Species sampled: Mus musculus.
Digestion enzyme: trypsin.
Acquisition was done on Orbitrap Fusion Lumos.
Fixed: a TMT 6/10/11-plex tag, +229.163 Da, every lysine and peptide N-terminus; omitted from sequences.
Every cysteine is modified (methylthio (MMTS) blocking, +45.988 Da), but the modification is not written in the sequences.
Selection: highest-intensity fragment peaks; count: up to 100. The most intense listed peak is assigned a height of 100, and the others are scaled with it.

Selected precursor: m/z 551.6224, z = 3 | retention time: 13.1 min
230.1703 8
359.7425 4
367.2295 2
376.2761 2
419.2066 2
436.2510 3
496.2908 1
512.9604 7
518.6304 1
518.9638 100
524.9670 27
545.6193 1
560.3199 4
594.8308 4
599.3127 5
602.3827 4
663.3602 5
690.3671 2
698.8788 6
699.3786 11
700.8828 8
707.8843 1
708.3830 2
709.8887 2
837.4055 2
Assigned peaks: 376.28 y1, 359.74 y4^2, 496.29 y7^2, 560.32 y8^2, 367.23 b1, 602.38 y3-NH3, 594.83 y9-H3PO4^2, 436.25 b2-H3PO4, 837.41 b6-H3PO4, 419.21 b6-H3PO4^2, 518.96 precursor-H3PO4^3, 545.62 precursor-H2O^3, 230.17 cleaved tag
Candidate: HS(ph)QGSEVSRK [almost certain]
PTMs: phosphorylation on S2
Precursor mass error: +0.3 ppm
Explained intensity: 64%
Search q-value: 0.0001
Order not shown by the fragments: G4-E6, V7-R9